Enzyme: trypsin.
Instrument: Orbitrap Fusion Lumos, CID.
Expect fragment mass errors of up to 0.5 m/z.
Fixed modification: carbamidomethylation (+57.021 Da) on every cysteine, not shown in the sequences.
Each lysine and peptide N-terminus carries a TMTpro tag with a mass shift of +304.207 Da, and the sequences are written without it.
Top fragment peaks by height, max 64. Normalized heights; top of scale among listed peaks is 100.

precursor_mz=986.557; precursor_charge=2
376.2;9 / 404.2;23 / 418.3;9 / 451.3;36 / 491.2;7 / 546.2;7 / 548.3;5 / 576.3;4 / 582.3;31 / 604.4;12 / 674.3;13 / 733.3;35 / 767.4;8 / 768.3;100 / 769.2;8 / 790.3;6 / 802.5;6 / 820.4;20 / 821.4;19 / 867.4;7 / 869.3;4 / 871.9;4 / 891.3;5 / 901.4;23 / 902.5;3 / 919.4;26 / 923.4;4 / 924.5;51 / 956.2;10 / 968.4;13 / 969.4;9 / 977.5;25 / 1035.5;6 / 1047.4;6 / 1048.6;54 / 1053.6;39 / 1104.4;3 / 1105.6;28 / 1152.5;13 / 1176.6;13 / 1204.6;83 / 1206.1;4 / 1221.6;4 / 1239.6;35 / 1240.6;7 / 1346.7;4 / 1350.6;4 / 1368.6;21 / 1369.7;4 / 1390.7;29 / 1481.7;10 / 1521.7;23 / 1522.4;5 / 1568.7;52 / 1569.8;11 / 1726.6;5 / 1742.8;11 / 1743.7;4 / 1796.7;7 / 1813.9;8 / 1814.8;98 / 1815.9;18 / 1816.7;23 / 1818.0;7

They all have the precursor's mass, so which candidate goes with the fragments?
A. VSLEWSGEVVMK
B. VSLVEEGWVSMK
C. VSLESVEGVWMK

VSLESVEGVWMK, choice C. Matched fragment ions of the b and y series: 14 for A, 12 for B and 22 for C.

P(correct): 99%
Marked peaks:
768.3	y3
1204.6	b9
1048.6	b7
1568.7	y11
924.5	y5
1053.6	y6
451.3	y1
733.3	b4
1239.6	y8
582.3	y2
1390.7	b10
1105.6	b8
919.4	b6
977.5	prec-H2O++
1521.7	b11
901.4	b6-H2O
404.2	b1
1368.6	y9
820.4	b5
1176.6	a9
1152.5	y7
604.4	b3
1569.8	y11 M+1
1481.7	y10
376.2	a1
769.2	y3 M+1
491.2	b2
1240.6	y8 M+1
867.4	y4
1035.5	y6-H2O
802.5	b5-H2O
1369.7	y9 M+1
1350.6	y9-H2O
1221.6	y8-H2O
576.3	a3
902.5	b6-H2O M+1